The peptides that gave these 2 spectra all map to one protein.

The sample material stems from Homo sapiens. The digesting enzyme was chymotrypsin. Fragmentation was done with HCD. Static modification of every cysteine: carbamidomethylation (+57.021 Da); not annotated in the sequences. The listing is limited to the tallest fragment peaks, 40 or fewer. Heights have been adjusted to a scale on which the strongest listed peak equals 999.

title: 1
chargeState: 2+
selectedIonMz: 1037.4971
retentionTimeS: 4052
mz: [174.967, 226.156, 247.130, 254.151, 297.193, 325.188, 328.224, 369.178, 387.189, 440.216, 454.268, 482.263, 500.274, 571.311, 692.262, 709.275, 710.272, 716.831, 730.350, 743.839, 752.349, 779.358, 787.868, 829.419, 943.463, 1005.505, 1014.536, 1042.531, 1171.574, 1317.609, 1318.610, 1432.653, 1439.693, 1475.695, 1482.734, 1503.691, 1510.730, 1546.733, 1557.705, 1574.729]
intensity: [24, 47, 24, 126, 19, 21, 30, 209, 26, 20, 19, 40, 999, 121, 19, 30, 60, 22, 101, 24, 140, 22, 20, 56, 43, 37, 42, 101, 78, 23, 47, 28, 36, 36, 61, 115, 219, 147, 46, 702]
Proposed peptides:
  RNVSTGDVNVEM[+15.9949]NAAPGVDL	99%
Fragment ions:
ion	m/z
y2	247.130
int. PGV	254.151
int. APGV	325.188
int. PGVD	369.178
y5-H2O	482.263
y5	500.274
y6	571.311
b13^2+	716.831
b7	730.350
b14-NH3^2+	743.839
b14^2+	752.349
b15-NH3^2+	779.358
b15^2+	787.868
b8	829.419
b9	943.463
prec-CH4SO^2+	1005.505
a10	1014.536
b10	1042.531
b11	1171.574
b12	1318.610
b13	1432.653
b14-CH4SO	1439.693
a14	1475.695
b14	1503.691
b15-CH4SO	1510.730
a15	1546.733
b15-NH3	1557.705
b15	1574.729

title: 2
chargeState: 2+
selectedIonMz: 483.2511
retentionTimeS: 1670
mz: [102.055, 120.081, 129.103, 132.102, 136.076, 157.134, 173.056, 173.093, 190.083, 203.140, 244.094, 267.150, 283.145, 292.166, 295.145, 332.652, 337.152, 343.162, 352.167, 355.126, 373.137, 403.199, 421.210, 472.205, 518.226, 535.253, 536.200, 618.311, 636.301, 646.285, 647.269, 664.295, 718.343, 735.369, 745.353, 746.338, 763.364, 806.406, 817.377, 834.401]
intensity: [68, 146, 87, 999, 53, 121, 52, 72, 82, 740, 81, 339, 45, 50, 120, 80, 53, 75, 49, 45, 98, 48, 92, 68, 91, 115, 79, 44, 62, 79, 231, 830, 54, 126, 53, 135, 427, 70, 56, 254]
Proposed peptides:
  KYENEVAL	99%
Fragment ions:
ion	m/z
Imm-E	102.055
y1	132.102
Imm-Y	136.076
y2	203.140
int. EN	244.094
b2	292.166
b5^2+	332.652
int. NEV	343.162
int. ENE-H2O	355.126
int. ENE	373.137
b3-H2O	403.199
b3	421.210
int. ENEV	472.205
b4-NH3	518.226
b4	535.253
int. YENE	536.200
a5	636.301
b5-H2O	646.285
b5-NH3	647.269
b5	664.295
a6	735.369
b6-H2O	745.353
b6-NH3	746.338
b6	763.364
a7	806.406
b7-NH3	817.377
b7	834.401

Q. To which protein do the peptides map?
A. Keratin, type I cytoskeletal 10 (KRT10, P13645).

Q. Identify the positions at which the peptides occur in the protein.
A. KYENEVAL (237-244), RNVSTGDVNVEMNAAPGVDL (295-314).

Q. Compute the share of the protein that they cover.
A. 5% (28 of 584 residues).